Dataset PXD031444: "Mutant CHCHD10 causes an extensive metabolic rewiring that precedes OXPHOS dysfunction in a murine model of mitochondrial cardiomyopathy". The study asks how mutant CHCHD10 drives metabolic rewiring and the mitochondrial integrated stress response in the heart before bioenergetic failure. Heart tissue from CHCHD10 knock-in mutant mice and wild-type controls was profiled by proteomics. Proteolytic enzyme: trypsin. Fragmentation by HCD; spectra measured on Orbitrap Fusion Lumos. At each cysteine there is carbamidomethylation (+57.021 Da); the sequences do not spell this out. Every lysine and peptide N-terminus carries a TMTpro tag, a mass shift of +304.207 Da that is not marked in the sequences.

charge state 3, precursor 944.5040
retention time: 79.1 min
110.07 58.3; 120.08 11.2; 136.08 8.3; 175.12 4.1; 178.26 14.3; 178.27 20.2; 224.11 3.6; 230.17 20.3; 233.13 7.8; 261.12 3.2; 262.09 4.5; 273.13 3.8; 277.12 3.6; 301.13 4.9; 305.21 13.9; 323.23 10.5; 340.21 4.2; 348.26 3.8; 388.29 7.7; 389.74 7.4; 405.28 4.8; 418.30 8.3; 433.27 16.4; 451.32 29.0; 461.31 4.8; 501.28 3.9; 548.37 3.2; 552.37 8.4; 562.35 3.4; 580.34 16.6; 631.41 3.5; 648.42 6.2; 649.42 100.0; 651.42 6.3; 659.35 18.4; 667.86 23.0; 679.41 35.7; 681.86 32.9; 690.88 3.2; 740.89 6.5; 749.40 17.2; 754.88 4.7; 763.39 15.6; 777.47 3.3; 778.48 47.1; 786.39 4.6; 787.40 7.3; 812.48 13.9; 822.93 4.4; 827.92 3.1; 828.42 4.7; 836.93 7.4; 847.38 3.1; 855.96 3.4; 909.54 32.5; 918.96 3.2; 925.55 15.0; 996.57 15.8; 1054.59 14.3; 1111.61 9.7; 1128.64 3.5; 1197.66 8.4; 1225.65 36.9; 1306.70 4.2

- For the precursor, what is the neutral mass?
  2830.490 Da, where the mass equals 3 times (m/z − 1.00728).

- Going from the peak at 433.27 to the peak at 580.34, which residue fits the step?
  Spacing 147.07 -> phenylalanine (F), residue mass 147.07.

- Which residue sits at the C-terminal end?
  Residue: lysine (K).

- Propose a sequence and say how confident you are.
  QFVVFEGNHYFYSPYPTK, probability 90%

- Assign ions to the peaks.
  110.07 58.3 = imm(H); 120.08 11.2 = imm(F); 136.08 8.3 = imm(Y); 175.12 4.1 = unknown; 178.26 14.3 = unknown; 178.27 20.2 = unknown; 224.11 3.6 = unknown; 230.17 20.3 = unknown; 233.13 7.8 = int. PY-CO; 261.12 3.2 = int. PY; 262.09 4.5 = unknown; 273.13 3.8 = int. HY-CO; 277.12 3.6 = int. FE; 301.13 4.9 = int. HY; 305.21 13.9 = tag ion; 323.23 10.5 = unknown; 340.21 4.2 = unknown; 348.26 3.8 = unknown; 388.29 7.7 = unknown; 389.74 7.4 = unknown; 405.28 4.8 = a1; 418.30 8.3 = unknown; 433.27 16.4 = b1; 451.32 29.0 = y1; 461.31 4.8 = unknown; 501.28 3.9 = unknown; 548.37 3.2 = unknown; 552.37 8.4 = y2; 562.35 3.4 = unknown; 580.34 16.6 = b2; 631.41 3.5 = y3-H2O; 648.42 6.2 = unknown; 649.42 100.0 = y3; 651.42 6.3 = a3; 659.35 18.4 = unknown; 667.86 23.0 = unknown; 679.41 35.7 = b3; 681.86 32.9 = b9^2; 690.88 3.2 = unknown; 740.89 6.5 = unknown; 749.40 17.2 = unknown; 754.88 4.7 = b10-NH3^2; 763.39 15.6 = b10^2; 777.47 3.3 = unknown; 778.48 47.1 = b4; 786.39 4.6 = unknown; 787.40 7.3 = unknown; 812.48 13.9 = y4; 822.93 4.4 = unknown; 827.92 3.1 = b11-H2O^2; 828.42 4.7 = b11-NH3^2; 836.93 7.4 = b11^2; 847.38 3.1 = unknown; 855.96 3.4 = unknown; 909.54 32.5 = y5; 918.96 3.2 = unknown; 925.55 15.0 = b5; 996.57 15.8 = y6; 1054.59 14.3 = b6; 1111.61 9.7 = b7; 1128.64 3.5 = unknown; 1197.66 8.4 = a8; 1225.65 36.9 = b8; 1306.70 4.2 = y8